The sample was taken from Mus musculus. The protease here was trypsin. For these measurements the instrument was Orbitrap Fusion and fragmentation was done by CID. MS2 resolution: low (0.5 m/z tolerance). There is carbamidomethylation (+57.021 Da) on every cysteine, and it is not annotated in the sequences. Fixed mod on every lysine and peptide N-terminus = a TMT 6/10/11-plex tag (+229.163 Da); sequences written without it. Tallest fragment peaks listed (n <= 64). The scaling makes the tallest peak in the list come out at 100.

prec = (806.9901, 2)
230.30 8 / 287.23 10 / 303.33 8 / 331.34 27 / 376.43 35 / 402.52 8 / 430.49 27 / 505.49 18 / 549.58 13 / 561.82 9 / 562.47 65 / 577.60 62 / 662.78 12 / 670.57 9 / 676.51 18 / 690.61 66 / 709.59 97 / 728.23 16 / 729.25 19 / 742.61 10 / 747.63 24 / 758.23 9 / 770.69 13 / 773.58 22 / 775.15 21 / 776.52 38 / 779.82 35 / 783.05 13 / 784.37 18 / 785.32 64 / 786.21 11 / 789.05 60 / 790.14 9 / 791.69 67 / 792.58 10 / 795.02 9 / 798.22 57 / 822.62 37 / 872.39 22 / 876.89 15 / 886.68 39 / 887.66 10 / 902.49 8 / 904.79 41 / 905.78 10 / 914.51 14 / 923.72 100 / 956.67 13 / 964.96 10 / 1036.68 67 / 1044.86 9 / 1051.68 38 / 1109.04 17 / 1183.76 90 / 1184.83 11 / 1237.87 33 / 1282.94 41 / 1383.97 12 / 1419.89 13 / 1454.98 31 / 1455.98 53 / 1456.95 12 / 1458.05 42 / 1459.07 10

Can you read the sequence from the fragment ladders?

The neutral mass calculated from the precursor m/z 806.9901 and charge 2+ is 1611.966 Da.

Start at 19.018 (water plus a proton) and follow the y series from the C-terminus:
y1 376.43: +357.41 = K(+229.16)
y2 505.49: +129.06 = E
y3 562.47: +56.98 = G
y4 709.59: +147.12 = F
y5 822.62: +113.03 = L/I
y6 923.72: +101.10 = T
y7 1036.68: +112.96 = L/I
y8 1183.76: +147.08 = F
y9 1282.94: +99.18 = V
Delta mass, final y ion to intact peptide (MH+): 330.03 = T with the terminal +229.16

b-ion ladder, read starting at the N-terminus, from a single proton (1.007):
b1 331.34: +330.33 = T with the terminal +229.16
b2 430.49: +99.15 = V
b3 577.60: +147.11 = F
b4 690.61: +113.01 = L/I
b5 791.69: +101.08 = T
b6 904.79: +113.10 = L/I
b7 1051.68: +146.89 = F
b? 1237.87: +186.19 = possibly W, or A + D, or E + G, or S + V (order not shown)
Taking water and the last b ion from MH+ leaves 357.09 = K(+229.16)

The match is the peptide TVFLTLFGEK. Its calculated mass is 1611.964 Da. The ladders do not distinguish L from I.

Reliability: very strong, 99%
What each peak is: 303.33 a1, 331.34 b1, 376.43 y1, 402.52 a2, 430.49 b2, 505.49 y2, 549.58 a3, 562.47 y3, 577.60 b3, 690.61 b4, 709.59 y4, 773.58 b5-H2O, 791.69 b5, 792.58 b5+i, 798.22 p-H2O(2+), 822.62 y5, 886.68 b6-H2O, 887.66 b6-H2O+i, 904.79 b6, 905.78 b6+i, 923.72 y6, 1036.68 y7, 1051.68 b7, 1183.76 y8, 1184.83 y8+i, 1237.87 b9, 1282.94 y9